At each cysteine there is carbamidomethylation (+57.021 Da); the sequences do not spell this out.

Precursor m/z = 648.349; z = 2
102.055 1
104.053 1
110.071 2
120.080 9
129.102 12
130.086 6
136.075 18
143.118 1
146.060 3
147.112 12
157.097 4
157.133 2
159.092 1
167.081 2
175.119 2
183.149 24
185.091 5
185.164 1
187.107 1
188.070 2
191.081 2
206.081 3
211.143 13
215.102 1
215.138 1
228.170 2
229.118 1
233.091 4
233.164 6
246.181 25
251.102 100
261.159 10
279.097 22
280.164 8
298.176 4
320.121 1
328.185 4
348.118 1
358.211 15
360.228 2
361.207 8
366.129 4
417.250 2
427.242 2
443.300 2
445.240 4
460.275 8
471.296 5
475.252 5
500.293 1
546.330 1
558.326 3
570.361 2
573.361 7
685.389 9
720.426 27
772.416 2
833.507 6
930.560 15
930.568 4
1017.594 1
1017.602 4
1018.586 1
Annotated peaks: 120.080 immonium F; 129.102 y1-H2O; 130.086 y1-NH3; 136.075 immonium Y; 147.112 y1; 157.097 int(SP-CO); 167.081 int(SP-H2O); 183.149 int(PI-CO); 185.091 int(SP); 187.107 int(VD-CO); 211.143 int(PI); 215.102 int(VD); 228.170 y2-H2O; 233.164 int(IF-CO); 246.181 y2; 251.102 a2; 261.159 int(IF); 279.097 b2; 280.164 int(SPI-H2O); 298.176 int(SPI); 328.185 int(IVD); 348.118 b3-H2O; 358.211 int(PIF); 360.228 int(FIV); 361.207 y3; 366.129 b3; 445.240 int(SPIF); 460.275 y4; 471.296 int(PIFI); 475.252 int(FIVD); 500.293 y9-H2O++; 570.361 int(PIFIV); 573.361 y5; 685.389 int(PIFIVD); 720.426 y6; 833.507 y7; 930.568 y8; 1017.602 y9
Ranked matches:
#1 DYSPIFIVDVK [99%]
Calculated monoisotopic mass: 1294.6809 Da | Bonds covered: 9 of 10

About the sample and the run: The digest was prepared with trypsin. The instrument used was Q Exactive. Charge deconvolution was applied to those fragments whose charge was readable.